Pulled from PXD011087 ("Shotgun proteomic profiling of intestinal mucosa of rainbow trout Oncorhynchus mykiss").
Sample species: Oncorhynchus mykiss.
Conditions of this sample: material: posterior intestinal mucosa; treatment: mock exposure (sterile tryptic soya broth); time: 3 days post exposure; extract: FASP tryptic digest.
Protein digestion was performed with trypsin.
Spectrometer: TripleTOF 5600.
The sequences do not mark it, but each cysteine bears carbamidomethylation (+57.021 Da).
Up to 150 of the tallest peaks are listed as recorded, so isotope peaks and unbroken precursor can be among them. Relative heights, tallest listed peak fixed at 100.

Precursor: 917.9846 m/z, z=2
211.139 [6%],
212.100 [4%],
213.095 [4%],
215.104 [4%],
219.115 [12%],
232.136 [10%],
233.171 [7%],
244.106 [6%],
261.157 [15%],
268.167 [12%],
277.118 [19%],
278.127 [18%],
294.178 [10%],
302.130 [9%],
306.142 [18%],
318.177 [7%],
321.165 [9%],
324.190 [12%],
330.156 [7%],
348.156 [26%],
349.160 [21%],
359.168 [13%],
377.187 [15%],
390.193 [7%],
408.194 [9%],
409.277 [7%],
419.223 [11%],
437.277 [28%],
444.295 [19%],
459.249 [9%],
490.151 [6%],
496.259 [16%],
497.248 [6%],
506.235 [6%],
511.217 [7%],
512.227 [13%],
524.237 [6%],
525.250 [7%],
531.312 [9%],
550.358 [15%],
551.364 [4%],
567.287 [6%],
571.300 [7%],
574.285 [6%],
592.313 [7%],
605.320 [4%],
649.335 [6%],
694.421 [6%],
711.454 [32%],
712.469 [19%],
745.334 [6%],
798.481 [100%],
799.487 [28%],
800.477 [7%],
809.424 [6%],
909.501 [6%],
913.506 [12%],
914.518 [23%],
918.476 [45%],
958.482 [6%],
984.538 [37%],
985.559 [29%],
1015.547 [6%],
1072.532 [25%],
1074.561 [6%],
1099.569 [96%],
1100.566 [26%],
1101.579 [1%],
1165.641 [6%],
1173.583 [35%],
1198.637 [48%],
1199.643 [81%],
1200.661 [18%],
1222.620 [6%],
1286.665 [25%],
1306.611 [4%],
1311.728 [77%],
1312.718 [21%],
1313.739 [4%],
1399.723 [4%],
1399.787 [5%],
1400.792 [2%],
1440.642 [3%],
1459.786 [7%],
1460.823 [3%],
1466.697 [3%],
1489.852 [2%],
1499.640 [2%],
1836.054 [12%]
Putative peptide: AFTGFIVDADSPGILVGR [almost certain]
PTMs: none; Chemical formula: C84H131N21O25; Monoisotopic mass: 1833.9625 Da; Precursor mass error: -4.3 ppm; Share of listed intensity explained: 41%; Bond coverage: 11 of 17; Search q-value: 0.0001; Source protein: 40S ribosomal protein S8 (acadm, A0A8K9Y1D3); Position in protein: 343-360; Measured neutral mass: 1833.955 Da; Order taken from the database: A1-F2, T3-G4, P12-I14, L15-V16, G17-R18
Fragment matches:
- 219.115: b2
- 232.136: y2
- 268.167: int PGI
- 306.142: int FTG
- 359.168: b4-H2O
- 377.187: b4
- 444.295: y4
- 506.235: b5-H2O
- 694.421: y7-NH3
- 711.454: y7
- 798.481: y8
- 799.487: y8 isotope
- 913.506: y9
- 984.538: y10
- 1099.569: y11
- 1100.566: y11 isotope
- 1198.637: y12
- 1311.728: y13